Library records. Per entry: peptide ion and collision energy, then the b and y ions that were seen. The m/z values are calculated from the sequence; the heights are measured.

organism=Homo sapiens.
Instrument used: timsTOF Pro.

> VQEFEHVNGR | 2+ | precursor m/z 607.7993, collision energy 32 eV
228.134 / 198 (b2)
232.140 / 194 (y2)
346.183 / 479 (y3)
357.177 / 380 (b3)
445.252 / 695 (y4)
504.245 / 212 (b4)
582.311 / 999 (y5)
633.288 / 271 (b5)
711.353 / 446 (y6)
770.347 / 176 (b6)
858.422 / 465 (y7)
869.415 / 190 (b7)
983.458 / 99 (b8)
987.464 / 692 (y8)
1040.480 / 146 (b9)
1115.523 / 190 (y9)

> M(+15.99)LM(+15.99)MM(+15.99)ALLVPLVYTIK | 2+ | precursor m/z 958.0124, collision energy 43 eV
261.127 / 843 (b2)
361.245 / 624 (y3)
524.308 / 562 (y4)
539.203 / 572 (b4)
623.376 / 354 (y5)
686.238 / 999 (b5)
757.275 / 416 (b6)
833.513 / 510 (y7)
870.359 / 677 (b7)
932.582 / 395 (y8)
983.443 / 479 (b8)
1045.666 / 853 (y9)
1082.512 / 291 (b9)
1158.750 / 645 (y10)
1179.564 / 239 (b10)
1229.787 / 166 (y11)
1376.822 / 114 (y12)
1391.717 / 427 (b12)

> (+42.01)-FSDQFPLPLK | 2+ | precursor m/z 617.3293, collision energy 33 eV
260.197 / 319 (y2)
277.118 / 292 (b2)
357.250 / 999 (y3)
392.145 / 324 (b3)
470.334 / 308 (y4)
520.204 / 765 (b4)
567.386 / 946 (y5)
667.272 / 468 (b5)
714.455 / 409 (y6)
764.325 / 128 (b6)
842.513 / 260 (y7)
877.409 / 144 (b7)
957.540 / 489 (y8)
1044.572 / 298 (y9)

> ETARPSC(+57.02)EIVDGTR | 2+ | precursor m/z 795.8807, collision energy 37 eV
333.188 / 999 (y3)
448.215 / 504 (y4)
458.236 / 615 (b4)
547.283 / 359 (y5)
642.321 / 444 (b6)
660.367 / 632 (y6)
789.410 / 658 (y7)
931.394 / 521 (b8)
1044.478 / 384 (b9)
1133.526 / 589 (y10)
1258.573 / 615 (b11)

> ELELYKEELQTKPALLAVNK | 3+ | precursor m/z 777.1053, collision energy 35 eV
243.134 / 72 (b2)
261.156 / 68 (y2)
360.224 / 195 (y3)
372.177 / 152 (b3)
413.263 / 138 (y8++)
431.261 / 261 (y4)
477.311 / 270 (y9++)
485.261 / 169 (b4)
527.835 / 118 (y10++)
544.345 / 94 (y5)
591.864 / 183 (y11++)
648.324 / 60 (b5)
648.406 / 176 (y12++)
657.429 / 75 (y6)
688.851 / 24 (b11++)
712.927 / 181 (y13++)
728.466 / 130 (y7)
776.419 / 63 (b6)
777.448 / 999 (y14++)
825.519 / 181 (y8)
841.496 / 215 (y15++)
893.485 / 104 (b15++)
905.461 / 97 (b7)
923.028 / 133 (y16++)
979.570 / 200 (y17++)
985.546 / 166 (b17++)
1034.504 / 24 (b8)
1035.080 / 147 (b18++)
1044.091 / 142 (y18++)
1054.662 / 27 (y10)
1092.102 / 166 (b19++)
1147.588 / 63 (b9)
1182.720 / 94 (y11)
1275.647 / 77 (b10)
1376.694 / 72 (b11)

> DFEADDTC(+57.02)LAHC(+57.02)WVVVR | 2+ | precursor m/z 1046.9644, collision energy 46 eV
373.256 / 999 (y3)
392.145 / 629 (b3)
463.182 / 666 (b4)
658.404 / 321 (y5)
818.434 / 629 (y6)
955.493 / 629 (y7)
1026.530 / 123 (y8)
1138.436 / 715 (b10)
1139.614 / 481 (y9)